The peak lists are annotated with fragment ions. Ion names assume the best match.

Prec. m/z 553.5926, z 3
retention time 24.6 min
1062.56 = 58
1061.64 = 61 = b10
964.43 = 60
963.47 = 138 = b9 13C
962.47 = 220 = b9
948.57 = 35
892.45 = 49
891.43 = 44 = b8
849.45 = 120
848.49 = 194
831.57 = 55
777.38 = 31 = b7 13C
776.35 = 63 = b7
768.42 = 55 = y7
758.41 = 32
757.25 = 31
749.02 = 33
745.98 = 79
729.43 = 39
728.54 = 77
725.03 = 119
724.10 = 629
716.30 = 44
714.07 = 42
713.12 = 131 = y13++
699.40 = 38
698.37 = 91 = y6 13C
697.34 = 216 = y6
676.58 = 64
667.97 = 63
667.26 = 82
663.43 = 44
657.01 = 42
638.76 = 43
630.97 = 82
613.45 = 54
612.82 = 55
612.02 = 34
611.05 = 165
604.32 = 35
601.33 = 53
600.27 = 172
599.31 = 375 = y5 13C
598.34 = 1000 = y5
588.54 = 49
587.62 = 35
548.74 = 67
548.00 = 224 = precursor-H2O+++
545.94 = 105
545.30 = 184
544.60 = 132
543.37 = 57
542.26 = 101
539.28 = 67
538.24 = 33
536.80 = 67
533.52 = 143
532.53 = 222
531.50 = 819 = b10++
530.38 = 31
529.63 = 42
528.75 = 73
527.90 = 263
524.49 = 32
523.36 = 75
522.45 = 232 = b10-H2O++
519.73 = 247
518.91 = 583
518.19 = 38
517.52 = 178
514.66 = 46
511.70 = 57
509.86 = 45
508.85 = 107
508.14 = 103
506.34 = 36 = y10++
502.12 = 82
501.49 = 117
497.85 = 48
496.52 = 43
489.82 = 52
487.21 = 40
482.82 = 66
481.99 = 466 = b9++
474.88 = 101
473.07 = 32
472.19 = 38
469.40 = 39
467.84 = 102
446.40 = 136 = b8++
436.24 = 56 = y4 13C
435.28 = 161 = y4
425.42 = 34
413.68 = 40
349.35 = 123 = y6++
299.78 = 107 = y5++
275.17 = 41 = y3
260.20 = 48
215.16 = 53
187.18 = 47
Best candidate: YALHYGADAVYC(cam)AGK
Match probability: 0.99
Modifications: carbamidomethylation on C12
Molecular formula: C75H107N19O22S
Monoisotopic mass: 1657.7559 Da
Mass error: +0.1 ppm
Intensity explained: 41%
Bonds covered: 8 of 14
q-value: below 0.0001
Precursor neutral mass: 1657.756 Da

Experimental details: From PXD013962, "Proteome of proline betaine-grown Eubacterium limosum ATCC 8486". The sample comes from Eubacterium limosum. The sample: strain: ATCC 8486; material: cells; medium: defined medium with 50 mM proline betaine; treatment: growth substrate proline betaine. Cleaved with trypsin. The measurements were made on Orbitrap Fusion. Fragment masses are of low resolution, good to about 0.5 m/z.